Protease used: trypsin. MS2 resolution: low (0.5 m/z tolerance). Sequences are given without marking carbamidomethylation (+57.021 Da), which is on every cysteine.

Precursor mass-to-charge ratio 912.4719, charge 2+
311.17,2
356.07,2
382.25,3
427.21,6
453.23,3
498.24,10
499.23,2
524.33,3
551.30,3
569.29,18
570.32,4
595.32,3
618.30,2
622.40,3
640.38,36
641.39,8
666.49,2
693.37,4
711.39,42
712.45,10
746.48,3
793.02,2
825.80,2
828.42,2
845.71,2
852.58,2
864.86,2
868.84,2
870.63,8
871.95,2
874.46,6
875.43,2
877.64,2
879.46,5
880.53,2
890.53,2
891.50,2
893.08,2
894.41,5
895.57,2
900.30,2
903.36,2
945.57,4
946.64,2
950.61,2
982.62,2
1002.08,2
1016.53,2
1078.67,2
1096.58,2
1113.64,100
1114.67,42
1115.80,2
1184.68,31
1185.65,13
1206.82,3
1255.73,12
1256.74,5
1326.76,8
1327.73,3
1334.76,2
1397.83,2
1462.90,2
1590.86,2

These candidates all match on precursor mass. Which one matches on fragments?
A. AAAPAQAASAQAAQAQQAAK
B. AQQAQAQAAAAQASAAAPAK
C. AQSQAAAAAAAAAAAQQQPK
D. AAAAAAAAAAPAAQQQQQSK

D (AAAAAAAAAAPAAQQQQQSK).

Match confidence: 0.99
Ions assigned:
1113.64 → y10
711.39 → b10
1114.67 → y10 M+1
640.38 → b9
1184.68 → y11
569.29 → b8
1185.65 → y11 M+1
1255.73 → y12
712.45 → b10 M+1
498.24 → b7
641.39 → b9 M+1
1326.76 → y13
874.46 → y7
427.21 → b6
1256.74 → y12 M+1
879.46 → b12
693.37 → b10-18
945.57 → y8
570.32 → b8 M+1
622.40 → b9-18
1327.73 → y13 M+1
551.30 → b8-18
1206.82 → b15
746.48 → y6
1096.58 → y10-17
1462.90 → b17
875.43 → y7 M+1
1590.86 → b18
1334.76 → b16
1078.67 → b14
950.61 → b13
499.23 → b7 M+1
618.30 → y5
880.53 → b12 M+1
1016.53 → y9
946.64 → y8 M+1